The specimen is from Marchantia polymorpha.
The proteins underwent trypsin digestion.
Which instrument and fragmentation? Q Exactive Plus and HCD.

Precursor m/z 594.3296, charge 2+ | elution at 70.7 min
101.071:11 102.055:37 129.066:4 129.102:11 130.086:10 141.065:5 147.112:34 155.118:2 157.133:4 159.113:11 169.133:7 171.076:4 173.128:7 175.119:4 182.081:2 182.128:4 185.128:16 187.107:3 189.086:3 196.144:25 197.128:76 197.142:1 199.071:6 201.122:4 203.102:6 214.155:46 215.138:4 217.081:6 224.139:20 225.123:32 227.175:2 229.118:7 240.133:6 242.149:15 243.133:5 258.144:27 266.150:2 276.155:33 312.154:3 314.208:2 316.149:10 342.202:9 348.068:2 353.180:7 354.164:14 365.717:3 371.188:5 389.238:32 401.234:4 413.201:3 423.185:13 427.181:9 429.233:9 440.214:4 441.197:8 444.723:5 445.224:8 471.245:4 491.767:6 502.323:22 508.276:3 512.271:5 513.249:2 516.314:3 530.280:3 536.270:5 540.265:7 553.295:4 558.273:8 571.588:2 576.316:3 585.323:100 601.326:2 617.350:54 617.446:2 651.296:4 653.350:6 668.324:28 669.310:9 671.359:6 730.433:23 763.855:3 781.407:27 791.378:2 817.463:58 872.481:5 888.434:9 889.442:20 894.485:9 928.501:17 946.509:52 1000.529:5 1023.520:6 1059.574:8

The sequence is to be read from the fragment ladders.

Precursor at m/z 594.3296 and 2+, hence neutral mass 1186.645 Da.

Take water plus a proton (19.018) as the start and read the y series from the C-terminus:
y1 147.112: +128.094 = K
y2 276.155: +129.043 = E
y3 389.238: +113.083 = L/I
y4 502.323: +113.085 = L/I
y5 617.350: +115.027 = D
y6 730.433: +113.083 = L/I
y7 817.463: +87.030 = S
y8 946.509: +129.046 = E
What remains between the final y ion and the whole peptide (MH+)? 241.14 = a gap that fits L/I + Q (order open)

The b series is read from the N-terminus and starts from a proton (1.007):
b2 242.149: +241.142 = a gap that fits L/I + Q (order open)
b3 371.188: +129.039 = E

From these steps alone: (241.142 Da)ESLDLLEK. Read L as L or I.

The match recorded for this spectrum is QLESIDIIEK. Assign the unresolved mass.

The gap of 241.142 is QL, calculated 241.143.
The peptide's calculated mass is 1186.645 Da.

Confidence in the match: 99%
Marked peaks:
* 585.323 = parent-18^2
* 817.463 = y7
* 617.350 = y5
* 946.509 = y8
* 214.155 = a2
* 102.055 = imm E
* 147.112 = y1
* 276.155 = y2
* 225.123 = b2-17
* 389.238 = y3
* 668.324 = b6-18
* 781.407 = b7-18
* 258.144 = y2-18
* 730.433 = y6
* 502.323 = y4
* 224.139 = b2-18
* 928.501 = y8-18
* 242.149 = b2
* 354.164 = b3-17
* 101.071 = a1
* 129.102 = y1-18
* 316.149 = internal-SID
* 130.086 = y1-17
* 669.310 = b6-17
* 342.202 = internal-IDI
* 894.485 = b8-18
* 429.233 = internal-SIDI
* 441.197 = b4-17
* 353.180 = b3-18
* 173.128 = internal-SI-28
* 229.118 = internal-ID
* 199.071 = internal-ES-18
* 217.081 = internal-ES
* 243.133 = internal-LE
* 371.188 = b3
* 201.122 = internal-SI
* 440.214 = b4-18
* 471.245 = internal-DIIE
* 215.138 = internal-LE-28
* 553.295 = b5-18
* 189.086 = internal-ES-28
* 365.717 = y6^2
* 227.175 = internal-II